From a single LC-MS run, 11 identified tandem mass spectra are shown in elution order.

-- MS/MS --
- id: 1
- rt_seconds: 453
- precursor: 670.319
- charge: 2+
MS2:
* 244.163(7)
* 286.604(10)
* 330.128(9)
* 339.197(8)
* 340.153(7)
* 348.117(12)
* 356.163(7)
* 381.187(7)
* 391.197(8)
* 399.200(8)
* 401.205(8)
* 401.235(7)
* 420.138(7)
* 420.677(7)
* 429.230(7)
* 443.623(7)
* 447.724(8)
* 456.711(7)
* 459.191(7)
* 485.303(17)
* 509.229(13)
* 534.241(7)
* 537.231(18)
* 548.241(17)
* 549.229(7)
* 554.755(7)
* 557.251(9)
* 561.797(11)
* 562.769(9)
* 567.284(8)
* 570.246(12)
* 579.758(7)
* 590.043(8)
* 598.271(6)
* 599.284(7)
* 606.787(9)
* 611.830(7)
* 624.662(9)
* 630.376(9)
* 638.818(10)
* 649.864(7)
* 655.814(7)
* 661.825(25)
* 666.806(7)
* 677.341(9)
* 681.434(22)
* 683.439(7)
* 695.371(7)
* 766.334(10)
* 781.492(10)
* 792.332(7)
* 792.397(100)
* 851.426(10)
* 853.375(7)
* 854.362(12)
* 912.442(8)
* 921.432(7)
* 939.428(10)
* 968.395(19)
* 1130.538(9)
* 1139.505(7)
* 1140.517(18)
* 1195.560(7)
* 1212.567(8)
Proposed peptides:
1. TVAEM[Oxidation]PPAQDHK	90%
Calculated mass: 1338.6238 Da
Intensity explained: 26%
Observed mass: 1338.623 Da
Annotation:
- 792.397: y7
- 548.241: b5
- 939.428: y8
- 677.341: y6-H2O
- 399.200: y3
- 401.205: b4
- 244.163: a3
- 1139.505: y10
- 921.432: y8-H2O
- 381.187: y3-H2O

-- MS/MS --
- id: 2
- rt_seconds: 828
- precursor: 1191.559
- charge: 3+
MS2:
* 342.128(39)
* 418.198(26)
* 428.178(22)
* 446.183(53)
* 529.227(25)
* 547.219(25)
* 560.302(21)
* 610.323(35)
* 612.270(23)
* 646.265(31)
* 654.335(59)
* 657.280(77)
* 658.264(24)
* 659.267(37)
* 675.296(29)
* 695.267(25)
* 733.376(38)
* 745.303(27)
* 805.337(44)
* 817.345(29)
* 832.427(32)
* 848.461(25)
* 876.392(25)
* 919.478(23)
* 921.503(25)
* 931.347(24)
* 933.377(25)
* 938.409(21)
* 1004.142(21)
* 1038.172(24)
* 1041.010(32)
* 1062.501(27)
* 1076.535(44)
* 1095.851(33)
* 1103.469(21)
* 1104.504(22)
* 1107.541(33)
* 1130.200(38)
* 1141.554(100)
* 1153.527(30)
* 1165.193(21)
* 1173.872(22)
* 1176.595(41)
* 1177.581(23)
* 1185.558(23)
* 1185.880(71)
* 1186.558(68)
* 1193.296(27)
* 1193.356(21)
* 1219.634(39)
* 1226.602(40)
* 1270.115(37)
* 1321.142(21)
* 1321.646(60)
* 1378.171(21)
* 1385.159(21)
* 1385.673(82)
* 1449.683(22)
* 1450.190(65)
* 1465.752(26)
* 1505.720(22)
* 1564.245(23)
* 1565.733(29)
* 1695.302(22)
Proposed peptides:
1. GETSATQEETSTAQAGTSTAQAGTSTAQAGTSTAQKR	90%
Calculated mass: 3571.6470 Da
Intensity explained: 39%
Observed mass: 3571.655 Da
Annotation:
- 657.280: b7-H2O
- 1185.880: parent-NH3+++
- 1450.190: y30++ M+1
- 446.183: b5
- 1076.535: y23++
- 1226.602: y26++
- 1219.634: y12
- 1270.115: y27++
- 610.323: y12++
- 1095.851: y34+++
- 832.427: y17++
- 1041.010: y22++
- 675.296: b7
- 529.227: b6-H2O
- 848.461: y8
- 933.377: b9
- 658.264: b7-NH3
- 919.478: y9
- 1185.558: parent-H2O+++
- 1564.245: y32++
- 1449.683: y30++
- 428.178: b5-H2O
- 1103.469: b11-H2O
- 1385.159: y29++

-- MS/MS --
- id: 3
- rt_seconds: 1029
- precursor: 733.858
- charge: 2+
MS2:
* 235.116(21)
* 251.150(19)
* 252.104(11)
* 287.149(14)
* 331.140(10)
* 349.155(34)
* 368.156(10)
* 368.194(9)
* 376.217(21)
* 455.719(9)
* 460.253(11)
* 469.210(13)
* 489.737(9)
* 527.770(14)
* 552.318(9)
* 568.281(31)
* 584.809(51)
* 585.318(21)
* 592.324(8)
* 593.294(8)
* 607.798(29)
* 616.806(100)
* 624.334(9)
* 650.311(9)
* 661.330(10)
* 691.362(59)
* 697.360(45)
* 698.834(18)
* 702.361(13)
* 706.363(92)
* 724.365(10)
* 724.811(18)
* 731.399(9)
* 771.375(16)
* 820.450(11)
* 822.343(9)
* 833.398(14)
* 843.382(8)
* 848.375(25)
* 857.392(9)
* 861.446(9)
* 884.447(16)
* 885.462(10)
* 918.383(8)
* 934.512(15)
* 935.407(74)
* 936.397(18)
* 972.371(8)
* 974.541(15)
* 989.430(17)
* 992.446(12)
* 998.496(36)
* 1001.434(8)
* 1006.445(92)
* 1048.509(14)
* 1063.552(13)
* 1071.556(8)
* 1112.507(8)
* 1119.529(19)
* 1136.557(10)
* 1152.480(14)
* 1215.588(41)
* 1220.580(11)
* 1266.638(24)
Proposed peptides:
1. AYPHNLM[Oxidation]TFQTK	99%
Calculated mass: 1465.7024 Da
Intensity explained: 29%
Observed mass: 1465.701 Da
Annotation:
- 616.806: y10++
- 584.809: y10-CH4SO++
- 1215.588: y10-NH3
- 998.496: y8
- 568.281: y9++
- 607.798: y10-H2O++
- 376.217: y3
- 884.447: y7
- 771.375: y6
- 469.210: b4
- 820.450: y7-CH4SO
- 624.334: y5
- 1071.556: y9-CH4SO
- 843.382: b7

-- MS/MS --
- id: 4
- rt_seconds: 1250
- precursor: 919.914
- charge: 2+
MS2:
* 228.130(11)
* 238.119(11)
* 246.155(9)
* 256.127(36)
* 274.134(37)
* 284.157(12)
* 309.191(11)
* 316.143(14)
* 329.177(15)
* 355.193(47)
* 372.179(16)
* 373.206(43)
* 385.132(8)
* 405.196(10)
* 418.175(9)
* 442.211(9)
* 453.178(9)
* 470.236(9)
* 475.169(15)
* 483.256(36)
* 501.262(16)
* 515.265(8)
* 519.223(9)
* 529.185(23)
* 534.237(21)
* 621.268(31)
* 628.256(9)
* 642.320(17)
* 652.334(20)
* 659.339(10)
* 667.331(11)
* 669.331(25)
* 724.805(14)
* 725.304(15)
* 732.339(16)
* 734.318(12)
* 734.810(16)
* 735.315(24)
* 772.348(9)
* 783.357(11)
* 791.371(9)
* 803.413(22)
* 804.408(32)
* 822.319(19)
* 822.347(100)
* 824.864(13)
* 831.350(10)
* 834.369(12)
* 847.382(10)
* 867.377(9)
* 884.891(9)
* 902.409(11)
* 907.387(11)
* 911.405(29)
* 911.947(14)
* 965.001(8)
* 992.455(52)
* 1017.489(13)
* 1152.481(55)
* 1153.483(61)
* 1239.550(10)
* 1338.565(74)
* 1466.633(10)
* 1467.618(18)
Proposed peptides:
1. ATTVQWC[Carbamidomethyl]AVSNSEEEK	99%
Calculated mass: 1837.8152 Da
Intensity explained: 60%
Observed mass: 1837.813 Da
Annotation:
- 822.347: y7
- 1338.565: y11
- 1153.483: y10 M+1
- 1152.481: y10
- 992.455: y9
- 355.193: b4-H2O
- 373.206: b4
- 483.256: b5-H2O
- 256.127: b3-H2O
- 621.268: y5
- 911.405: parent-NH3++
- 669.331: b6-H2O
- 735.315: y6
- 534.237: y4
- 501.262: b5
- 475.169: internal-SEEE
- 725.304: y12-NH3++
- 724.805: y12-H2O++
- 1017.489: b9
- 824.864: y14-H2O++
- 783.357: y13++
- 405.196: y3
- 847.382: b7
- 1466.633: y12
- 418.175: internal-C[Carbamidomethyl]AVS

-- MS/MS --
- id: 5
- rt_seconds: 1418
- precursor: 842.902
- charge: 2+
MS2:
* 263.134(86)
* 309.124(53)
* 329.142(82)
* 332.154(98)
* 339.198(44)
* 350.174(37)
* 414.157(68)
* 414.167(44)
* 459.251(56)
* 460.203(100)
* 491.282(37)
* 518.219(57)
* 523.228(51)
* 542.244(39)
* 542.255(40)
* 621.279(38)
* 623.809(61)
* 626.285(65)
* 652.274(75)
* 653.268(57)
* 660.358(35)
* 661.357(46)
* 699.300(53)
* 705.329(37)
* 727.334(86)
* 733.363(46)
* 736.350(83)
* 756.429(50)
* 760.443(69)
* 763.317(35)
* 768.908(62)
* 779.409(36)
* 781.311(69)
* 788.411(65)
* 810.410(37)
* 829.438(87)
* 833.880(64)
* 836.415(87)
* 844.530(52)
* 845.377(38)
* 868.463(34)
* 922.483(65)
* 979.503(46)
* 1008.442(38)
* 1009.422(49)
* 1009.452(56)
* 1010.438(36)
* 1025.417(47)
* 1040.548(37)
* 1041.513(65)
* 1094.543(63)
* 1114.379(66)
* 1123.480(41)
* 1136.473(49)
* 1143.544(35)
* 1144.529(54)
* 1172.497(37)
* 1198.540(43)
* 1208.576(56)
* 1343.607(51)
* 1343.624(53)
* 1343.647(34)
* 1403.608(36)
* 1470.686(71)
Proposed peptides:
1. TDKDMDGYVSGLEVR	90%
Calculated mass: 1683.7774 Da
Intensity explained: 14%
Observed mass: 1683.789 Da
Annotation:
- 460.203: b4
- 922.483: y8
- 833.880: parent-H2O++
- 1094.543: y10
- 1208.576: y11-NH3
- 1025.417: b9
- 979.503: y9
- 660.358: y6

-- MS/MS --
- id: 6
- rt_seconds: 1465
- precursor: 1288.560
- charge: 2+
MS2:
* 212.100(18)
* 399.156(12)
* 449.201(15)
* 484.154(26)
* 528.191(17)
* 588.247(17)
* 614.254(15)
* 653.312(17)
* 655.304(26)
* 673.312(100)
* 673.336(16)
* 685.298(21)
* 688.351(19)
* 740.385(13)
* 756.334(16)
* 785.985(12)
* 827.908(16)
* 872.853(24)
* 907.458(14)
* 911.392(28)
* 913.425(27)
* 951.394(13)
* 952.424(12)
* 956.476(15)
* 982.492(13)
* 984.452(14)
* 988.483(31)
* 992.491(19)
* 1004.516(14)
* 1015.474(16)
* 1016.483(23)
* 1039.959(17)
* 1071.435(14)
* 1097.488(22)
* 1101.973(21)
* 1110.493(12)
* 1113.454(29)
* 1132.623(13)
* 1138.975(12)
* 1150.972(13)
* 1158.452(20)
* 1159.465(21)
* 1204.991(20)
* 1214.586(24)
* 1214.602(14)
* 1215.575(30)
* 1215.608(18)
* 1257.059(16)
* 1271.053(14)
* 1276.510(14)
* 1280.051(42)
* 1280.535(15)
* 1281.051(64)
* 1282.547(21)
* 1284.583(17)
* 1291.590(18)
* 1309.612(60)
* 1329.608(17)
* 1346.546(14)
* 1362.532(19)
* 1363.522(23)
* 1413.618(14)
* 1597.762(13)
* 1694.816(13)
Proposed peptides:
1. APSENWAM[Oxidation]EGGTDPETTLPGAEDGK	90%
Calculated mass: 2575.1020 Da
Intensity explained: 25%
Observed mass: 2575.105 Da
Annotation:
- 673.312: y7
- 1280.051: parent-NH3++
- 988.483: y10
- 655.304: y7-H2O
- 1214.586: y12
- 685.298: b6
- 1362.532: b13
- 1329.608: y13
- 756.334: b7
- 614.254: internal-PSENW
- 1071.435: b10-H2O
- 1413.618: y14-NH3

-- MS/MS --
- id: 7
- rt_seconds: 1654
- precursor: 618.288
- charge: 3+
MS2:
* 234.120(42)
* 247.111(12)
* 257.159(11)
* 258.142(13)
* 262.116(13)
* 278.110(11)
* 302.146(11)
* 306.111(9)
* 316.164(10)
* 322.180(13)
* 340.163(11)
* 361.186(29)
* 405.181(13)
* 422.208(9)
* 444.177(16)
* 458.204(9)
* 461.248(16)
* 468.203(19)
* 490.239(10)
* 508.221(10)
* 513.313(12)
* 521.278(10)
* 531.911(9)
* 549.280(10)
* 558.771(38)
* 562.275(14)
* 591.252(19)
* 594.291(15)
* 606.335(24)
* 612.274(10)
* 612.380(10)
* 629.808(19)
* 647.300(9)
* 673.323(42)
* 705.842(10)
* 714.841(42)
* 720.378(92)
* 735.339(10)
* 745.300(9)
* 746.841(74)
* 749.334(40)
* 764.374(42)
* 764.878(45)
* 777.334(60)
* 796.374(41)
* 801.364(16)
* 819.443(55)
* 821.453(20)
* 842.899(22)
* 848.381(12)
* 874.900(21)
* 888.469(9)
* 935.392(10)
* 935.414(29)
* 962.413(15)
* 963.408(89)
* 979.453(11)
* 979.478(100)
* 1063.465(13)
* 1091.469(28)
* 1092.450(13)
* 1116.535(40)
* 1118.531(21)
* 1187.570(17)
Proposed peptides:
1. NFVM[Oxidation]SAAHC[Carbamidomethyl]VNGLNFR	99%
Calculated mass: 1851.8509 Da
Intensity explained: 55%
Observed mass: 1851.842 Da
Annotation:
- 979.478: y8
- 720.378: y6
- 746.841: y13++
- 819.443: y7
- 764.878: y14-CH4SO++ M+1
- 673.323: y12++
- 764.374: y14-CH4SO++
- 234.120: a2
- 714.841: y13-CH4SO++
- 796.374: y14++
- 1116.535: y9
- 558.771: y9++
- 361.186: b3
- 606.335: y5
- 468.203: internal-AHC[Carbamidomethyl]V
- 629.808: y11++
- 1187.570: y10
- 594.291: y10++
- 405.181: internal-VM[Oxidation]SA
- 262.116: b2
- 247.111: internal-VM[Oxidation]
- 508.221: b4
- 490.239: y8++
- 306.111: internal-M[Oxidation]SA
Further peaks fit a co-eluting peptide: DGDRFWWQK, 2+, precursor 619.29. Ions: y3 461.248, b5 591.252, b6 777.334, b7 963.408, b8 1091.469

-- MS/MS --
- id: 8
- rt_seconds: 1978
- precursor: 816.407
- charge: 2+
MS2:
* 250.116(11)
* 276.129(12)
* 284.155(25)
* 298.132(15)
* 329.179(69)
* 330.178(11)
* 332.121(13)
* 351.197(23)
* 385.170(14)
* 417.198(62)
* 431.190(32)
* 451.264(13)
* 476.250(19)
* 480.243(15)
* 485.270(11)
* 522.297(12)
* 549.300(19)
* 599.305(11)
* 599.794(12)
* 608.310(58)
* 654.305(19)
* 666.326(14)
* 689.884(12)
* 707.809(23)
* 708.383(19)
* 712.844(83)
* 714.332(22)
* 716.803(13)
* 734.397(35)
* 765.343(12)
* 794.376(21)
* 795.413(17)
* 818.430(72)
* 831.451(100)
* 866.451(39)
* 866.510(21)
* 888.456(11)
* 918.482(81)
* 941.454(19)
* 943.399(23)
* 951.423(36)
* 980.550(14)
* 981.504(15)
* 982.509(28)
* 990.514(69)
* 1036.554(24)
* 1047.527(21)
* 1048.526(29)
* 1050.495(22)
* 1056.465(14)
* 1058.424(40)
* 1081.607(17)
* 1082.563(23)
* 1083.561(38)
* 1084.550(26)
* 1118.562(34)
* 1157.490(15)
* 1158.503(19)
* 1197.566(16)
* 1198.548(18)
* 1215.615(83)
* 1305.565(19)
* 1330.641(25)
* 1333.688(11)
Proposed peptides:
1. TSLDPAESPPWLYR	99%
Calculated mass: 1630.7991 Da
Intensity explained: 32%
Observed mass: 1630.799 Da
Annotation:
- 831.451: y6
- 1215.615: y10
- 918.482: y7
- 417.198: b4
- 608.310: y10++
- 734.397: y5
- 1118.562: y9
- 1330.641: y11
- 714.332: b7
- 1047.527: y8
- 385.170: internal-PAES
- 451.264: y3
- 599.794: y10-NH3++
- 599.305: y10-H2O++
Further peaks fit a co-eluting peptide: ADC[Carbamidomethyl]SC[Carbamidomethyl]GLASWYALR, 2+, precursor 815.36. Ions: y5 708.383, y6 795.413, y7 866.451, y9 1036.554

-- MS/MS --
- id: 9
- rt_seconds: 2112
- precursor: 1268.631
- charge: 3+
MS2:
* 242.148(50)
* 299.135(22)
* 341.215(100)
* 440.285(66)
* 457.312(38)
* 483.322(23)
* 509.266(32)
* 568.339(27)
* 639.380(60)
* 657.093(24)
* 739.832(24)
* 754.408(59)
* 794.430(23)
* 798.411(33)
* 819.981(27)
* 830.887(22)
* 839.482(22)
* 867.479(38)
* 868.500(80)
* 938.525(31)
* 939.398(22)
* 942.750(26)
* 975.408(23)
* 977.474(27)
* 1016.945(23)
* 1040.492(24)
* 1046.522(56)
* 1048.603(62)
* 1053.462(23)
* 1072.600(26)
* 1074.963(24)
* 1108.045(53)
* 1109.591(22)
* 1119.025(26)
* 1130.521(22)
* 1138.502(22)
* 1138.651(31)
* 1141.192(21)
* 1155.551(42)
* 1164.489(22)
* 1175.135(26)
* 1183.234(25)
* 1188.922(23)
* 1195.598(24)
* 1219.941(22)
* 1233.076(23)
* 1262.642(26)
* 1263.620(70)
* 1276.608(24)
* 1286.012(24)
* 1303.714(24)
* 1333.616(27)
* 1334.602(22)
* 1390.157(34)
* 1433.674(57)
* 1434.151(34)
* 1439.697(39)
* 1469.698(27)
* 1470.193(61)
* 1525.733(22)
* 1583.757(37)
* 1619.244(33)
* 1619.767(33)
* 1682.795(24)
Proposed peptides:
1. LQVVQADIASIDSDAVVHPTNTDFYTGGEVGNTLEK	90%
Calculated mass: 3802.8537 Da
Intensity explained: 32%
Observed mass: 3802.871 Da
Annotation:
- 341.215: b3
- 440.285: b4
- 639.380: b6
- 754.408: b7
- 1433.674: y27++
- 242.148: b2
- 867.479: b8
- 1390.157: y26++
- 938.525: b9
- 1138.651: b11
- 1333.616: y25++
- 568.339: b5
- 1262.642: parent-H2O+++
- 1682.795: y32++
- 1195.598: b23++
- 1040.492: y19++
- 1525.733: y29++

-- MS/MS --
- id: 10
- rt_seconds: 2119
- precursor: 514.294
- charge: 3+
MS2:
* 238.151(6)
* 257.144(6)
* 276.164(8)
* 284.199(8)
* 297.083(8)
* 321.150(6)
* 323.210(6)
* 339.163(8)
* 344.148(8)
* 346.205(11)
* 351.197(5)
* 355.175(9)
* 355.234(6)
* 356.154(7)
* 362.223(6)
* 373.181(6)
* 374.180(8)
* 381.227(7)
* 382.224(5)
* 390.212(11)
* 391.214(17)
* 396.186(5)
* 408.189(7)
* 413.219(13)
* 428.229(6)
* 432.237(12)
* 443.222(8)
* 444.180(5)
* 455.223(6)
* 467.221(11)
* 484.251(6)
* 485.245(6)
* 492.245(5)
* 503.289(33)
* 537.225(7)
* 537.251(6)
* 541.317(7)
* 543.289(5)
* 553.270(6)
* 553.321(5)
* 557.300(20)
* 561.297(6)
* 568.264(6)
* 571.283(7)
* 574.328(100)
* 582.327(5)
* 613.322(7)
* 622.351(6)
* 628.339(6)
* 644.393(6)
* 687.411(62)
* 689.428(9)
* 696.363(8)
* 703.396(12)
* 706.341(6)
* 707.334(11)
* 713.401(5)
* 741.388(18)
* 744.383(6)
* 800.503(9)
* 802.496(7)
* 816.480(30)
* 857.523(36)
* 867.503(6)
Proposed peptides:
1. NLTNQLGLLAINTR	99%
Calculated mass: 1539.8733 Da
Intensity explained: 48%
Observed mass: 1539.860 Da
Annotation:
- 574.328: y5
- 687.411: y6
- 857.523: y8
- 503.289: y4
- 557.300: y5-NH3
- 741.388: b7
- 390.212: y3
- 800.503: y7
- 276.164: y2
- 443.222: b4
- 541.317: y10-NH3++
- 571.283: b5
- 373.181: y3-NH3
- 355.234: internal-GLLA
- 553.270: b5-H2O
- 543.289: a5

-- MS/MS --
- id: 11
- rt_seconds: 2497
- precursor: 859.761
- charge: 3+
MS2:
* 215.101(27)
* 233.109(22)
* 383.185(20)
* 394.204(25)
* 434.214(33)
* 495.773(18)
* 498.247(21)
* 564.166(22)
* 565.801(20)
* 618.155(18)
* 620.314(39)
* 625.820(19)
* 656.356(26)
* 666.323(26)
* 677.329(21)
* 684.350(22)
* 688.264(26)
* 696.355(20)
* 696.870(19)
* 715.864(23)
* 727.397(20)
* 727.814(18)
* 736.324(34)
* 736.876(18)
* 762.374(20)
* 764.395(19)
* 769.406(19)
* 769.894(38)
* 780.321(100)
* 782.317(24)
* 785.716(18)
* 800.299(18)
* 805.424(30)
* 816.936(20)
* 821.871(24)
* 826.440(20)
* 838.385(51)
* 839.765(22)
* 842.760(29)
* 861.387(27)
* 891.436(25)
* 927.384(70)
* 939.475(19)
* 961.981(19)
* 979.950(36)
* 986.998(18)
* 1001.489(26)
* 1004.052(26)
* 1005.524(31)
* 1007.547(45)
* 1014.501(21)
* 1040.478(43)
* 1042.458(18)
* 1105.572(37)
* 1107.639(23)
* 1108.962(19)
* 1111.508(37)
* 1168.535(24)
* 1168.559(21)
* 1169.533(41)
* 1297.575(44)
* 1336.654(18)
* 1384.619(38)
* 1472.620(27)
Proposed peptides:
1. SHLGVIESIAVSSEGALFC[Carbamidomethyl]SVGDDK	90%
Calculated mass: 2576.2428 Da
Intensity explained: 32%
Observed mass: 2576.261 Da
Annotation:
- 780.321: y7
- 927.384: y8
- 1007.547: b10
- 1297.575: y12
- 1040.478: y9
- 1384.619: y13
- 1111.508: y10
- 736.324: y14++
- 805.424: b8-H2O
- 1168.535: y11
- 1168.559: y23-NH3++
- 816.936: b17-H2O++
- 696.355: b14-H2O++
- 769.406: b16++
- 727.814: y14-NH3++

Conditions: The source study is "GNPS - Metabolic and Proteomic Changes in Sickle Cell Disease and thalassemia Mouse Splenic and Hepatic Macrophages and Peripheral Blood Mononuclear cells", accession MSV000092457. Source organism: Mus musculus. The study asks how macrophage metabolism and proteome are reprogrammed in two mouse models of beta-globin disorders: Berkeley sickle cell mice (Berk-ss) and beta-thalassemia mice (Hbbth3/+). Both are compared with background C57BL6/J mice. Spleen macrophages, liver macrophages and peripheral blood mononuclear cells were profiled by metabolomics and proteomics. The protease here was trypsin. Instrument used: timsTOF Pro 2.